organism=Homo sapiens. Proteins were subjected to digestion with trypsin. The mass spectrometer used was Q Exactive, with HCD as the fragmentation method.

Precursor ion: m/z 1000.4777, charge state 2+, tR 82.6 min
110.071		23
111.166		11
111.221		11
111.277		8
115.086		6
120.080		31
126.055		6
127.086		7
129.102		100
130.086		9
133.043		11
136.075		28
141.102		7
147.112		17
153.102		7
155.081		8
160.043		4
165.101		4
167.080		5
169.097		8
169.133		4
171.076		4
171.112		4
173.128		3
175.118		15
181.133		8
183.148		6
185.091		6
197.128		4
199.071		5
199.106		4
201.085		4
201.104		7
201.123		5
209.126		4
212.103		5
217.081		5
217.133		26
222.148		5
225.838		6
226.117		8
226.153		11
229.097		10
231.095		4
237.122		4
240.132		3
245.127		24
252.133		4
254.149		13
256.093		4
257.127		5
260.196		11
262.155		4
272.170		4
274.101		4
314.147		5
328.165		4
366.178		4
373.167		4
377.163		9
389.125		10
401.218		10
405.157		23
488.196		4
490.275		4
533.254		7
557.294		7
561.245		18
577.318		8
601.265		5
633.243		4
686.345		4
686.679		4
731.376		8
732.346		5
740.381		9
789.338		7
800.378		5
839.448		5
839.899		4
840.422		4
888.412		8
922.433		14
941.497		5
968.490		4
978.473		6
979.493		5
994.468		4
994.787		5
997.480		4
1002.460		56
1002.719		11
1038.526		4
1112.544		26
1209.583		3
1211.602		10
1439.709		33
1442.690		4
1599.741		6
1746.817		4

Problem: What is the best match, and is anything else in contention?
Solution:
1) [Carbamidomethyl]-VPFC[Carbamidomethyl]PMVGSEVYSTEIK (0.90)

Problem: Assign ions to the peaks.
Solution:
y1	147.112
y2	260.196
y5	577.318
y6	740.381
y7	839.448
y8	968.490
y10	1112.544
y11	1211.602
y13	1439.709
y14	1599.741
y14²⁺	800.378
y15	1746.817
y16²⁺	922.433
b2	254.149
b3	401.218
b4	561.245
b6	789.338
b7	888.412
y1-NH3	130.086
a1	129.102
a2	226.153
a4	533.254
int(SE-H2O)	199.071
int(SE)	217.081
int(PF-CO)	217.133
int(TE)	231.095
int(PF)	245.127
int(GSE-H2O)	256.093
int(GSE)	274.101
int(PFC[Carbamidomethyl])	405.157
int(C[Carbamidomethyl]PMV)	488.196
int(PMVGSE)	601.265
F immonium	120.080
C(cam) immonium	133.043
Y immonium	136.075

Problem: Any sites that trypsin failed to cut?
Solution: It has none.

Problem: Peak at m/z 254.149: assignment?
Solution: m/z: 254.149 | Ion: b2 | Description: the first 2 residues (VP), charge 1+